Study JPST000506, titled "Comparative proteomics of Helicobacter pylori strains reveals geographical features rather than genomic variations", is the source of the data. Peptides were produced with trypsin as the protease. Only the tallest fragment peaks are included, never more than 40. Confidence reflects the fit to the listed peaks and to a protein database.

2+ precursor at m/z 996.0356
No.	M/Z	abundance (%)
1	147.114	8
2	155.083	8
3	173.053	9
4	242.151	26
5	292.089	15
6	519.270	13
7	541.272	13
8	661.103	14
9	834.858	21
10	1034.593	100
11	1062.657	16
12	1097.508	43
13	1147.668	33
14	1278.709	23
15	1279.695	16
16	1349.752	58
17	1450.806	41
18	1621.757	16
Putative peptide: LQNNATAMLAFAALESVVK
Est. probability: 90%
Molecular formula: C88H147N23O27S
Monoisotopic mass: 1990.0557 Da
Bonds covered: 7 of 18
Neutral mass: 1990.057 Da
Residues the ladder does not order: L1-Q2, N3-A5, A10-V18
Peak assignments: y1 at 147.114, b2 at 242.151, b5 at 541.272, y10 at 1034.593, y11 at 1147.668, y12 at 1278.709, y13 at 1349.752, y14 at 1450.806